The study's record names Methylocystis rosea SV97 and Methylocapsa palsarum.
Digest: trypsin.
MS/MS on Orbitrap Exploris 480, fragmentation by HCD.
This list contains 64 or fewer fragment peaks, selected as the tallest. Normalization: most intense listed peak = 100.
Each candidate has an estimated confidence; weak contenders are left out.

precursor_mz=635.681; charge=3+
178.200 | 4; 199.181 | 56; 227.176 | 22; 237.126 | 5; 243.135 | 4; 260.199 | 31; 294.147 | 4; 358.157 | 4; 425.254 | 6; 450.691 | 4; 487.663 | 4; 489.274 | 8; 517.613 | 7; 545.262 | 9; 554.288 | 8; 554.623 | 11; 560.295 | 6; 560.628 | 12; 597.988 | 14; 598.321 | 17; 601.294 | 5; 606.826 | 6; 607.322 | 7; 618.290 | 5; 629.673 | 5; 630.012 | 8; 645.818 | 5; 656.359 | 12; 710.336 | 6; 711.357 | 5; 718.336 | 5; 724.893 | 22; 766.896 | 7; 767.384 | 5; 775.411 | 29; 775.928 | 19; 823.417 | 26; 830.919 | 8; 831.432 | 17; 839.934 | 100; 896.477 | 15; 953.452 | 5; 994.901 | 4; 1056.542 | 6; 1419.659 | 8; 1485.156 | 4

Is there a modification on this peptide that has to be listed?
Nope.

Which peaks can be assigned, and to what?
y(16)++	839.934
a(2)+	199.181
y(2)+	260.199
y(15)++	775.411
b(16)++	823.417
b(2)+	227.176
y(14)++	724.893
y(17)+++ iso1	598.321
y(16)-NH3++	831.432
y(17)++	896.477
y(17)+++	597.988
y(13)++	656.359
y(16)-H2O++	830.919
y(5)+	489.274
prec-NH3+++	630.012
y(12)++ iso1	607.322
y(15)-NH3++	766.896
y(16)+++	560.295
y(12)++	606.826
y(11)+	1056.542
b(7)++	425.254
prec-H2O+++	629.673
y(7)+	718.336
int(IE)	243.135

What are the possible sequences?
1. LIETHVRPAVANDGGDIK - 0.99